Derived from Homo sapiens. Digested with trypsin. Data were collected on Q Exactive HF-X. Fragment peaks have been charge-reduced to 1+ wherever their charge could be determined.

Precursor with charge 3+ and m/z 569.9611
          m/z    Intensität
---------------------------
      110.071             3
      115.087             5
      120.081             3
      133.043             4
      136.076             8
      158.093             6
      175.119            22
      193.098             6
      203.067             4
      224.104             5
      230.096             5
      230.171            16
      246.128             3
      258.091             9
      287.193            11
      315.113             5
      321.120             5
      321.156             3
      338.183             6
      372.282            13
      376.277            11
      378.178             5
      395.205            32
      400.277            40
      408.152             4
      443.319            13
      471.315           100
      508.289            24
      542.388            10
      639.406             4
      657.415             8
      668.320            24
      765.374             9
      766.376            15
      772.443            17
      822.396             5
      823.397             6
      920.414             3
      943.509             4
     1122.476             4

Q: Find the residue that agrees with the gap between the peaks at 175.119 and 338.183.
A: The step is 163.064; tyrosine (Y) has residue mass 163.063 and matches it.

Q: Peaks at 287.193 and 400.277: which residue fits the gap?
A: A difference of 113.084 is observed; it matches leucine or isoleucine (L/I), residue mass 113.084.

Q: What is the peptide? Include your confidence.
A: [+229.1629]-GLAVSDNGPC[+57.0215]LGYR
Certainty: 0.99
Alternative assignments: nothing close

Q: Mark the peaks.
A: 133.04 (Imm-C(cam)) | 136.08 (Imm-Y) | 158.09 (y1-NH3) | 175.12 (y1) | 203.07 (internal SD) | 230.10 (internal PC[+57.0215]-CO) | 230.17 (cleaved tag) | 258.09 (internal PC[+57.0215]) | 287.19 (b1) | 315.11 (internal GPC[+57.0215]) | 321.16 (y2-NH3) | 338.18 (y2) | 372.28 (a2) | 378.18 (y3-NH3) | 395.21 (y3) | 400.28 (b2) | 443.32 (a3) | 471.32 (b3) | 508.29 (y4) | 639.41 (b5-H2O) | 657.42 (b5) | 668.32 (y5) | 765.37 (y6) | 772.44 (b6) | 822.40 (y7) | 943.51 (b8)

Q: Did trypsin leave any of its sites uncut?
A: No missed sites.

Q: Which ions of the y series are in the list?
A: y1, y2, y3, y4, y5, y6 and y7.